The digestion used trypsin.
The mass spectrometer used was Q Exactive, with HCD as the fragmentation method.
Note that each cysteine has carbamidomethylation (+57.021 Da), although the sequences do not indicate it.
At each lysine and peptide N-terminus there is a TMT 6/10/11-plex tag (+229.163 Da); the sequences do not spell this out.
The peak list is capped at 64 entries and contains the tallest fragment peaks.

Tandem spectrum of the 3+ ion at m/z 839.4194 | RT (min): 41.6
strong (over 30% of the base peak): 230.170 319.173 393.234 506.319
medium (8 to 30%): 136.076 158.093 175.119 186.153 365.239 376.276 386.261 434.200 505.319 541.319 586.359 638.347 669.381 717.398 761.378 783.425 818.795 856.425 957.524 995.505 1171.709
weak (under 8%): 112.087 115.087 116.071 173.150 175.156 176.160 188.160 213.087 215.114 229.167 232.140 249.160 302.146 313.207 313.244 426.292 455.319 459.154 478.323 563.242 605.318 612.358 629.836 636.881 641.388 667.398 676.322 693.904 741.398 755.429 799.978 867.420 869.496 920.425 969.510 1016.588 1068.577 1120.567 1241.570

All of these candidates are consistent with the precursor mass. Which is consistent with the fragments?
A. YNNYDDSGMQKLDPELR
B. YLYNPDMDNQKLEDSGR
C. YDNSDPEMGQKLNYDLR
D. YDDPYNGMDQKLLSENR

Choice B (YLYNPDMDNQKLEDSGR).

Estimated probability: 0.99
Peaks accounted for: 112.087: R-NH3 immonium, 136.076: Y immonium, 158.093: y1-NH3, 175.119: y1, 213.087: int(PD), 215.114: y2-NH3, 230.170: cleaved tag, 232.140: y2, 302.146: y3-NH3, 319.173: y3, 365.239: a1, 393.234: b1, 434.200: y4, 459.154: int(PDMD), 478.323: a2, 506.319: b2, 563.242: y5, 629.836: y9-NH3++, 638.347: y9++, 641.388: a3, 669.381: b3, 676.322: y6, 755.429: a4, 761.378: y11++, 783.425: b4, 867.420: y13++, 995.505: b6, 1241.570: b8
Another precursor seems to contribute: M[Oxidation]LDAEDIVNTPKPDEK (3+, m/z 840.13): 376.276: y1, 505.319: y2, 605.318: b3, 717.398: y4, 920.425: b6, 1171.709: y6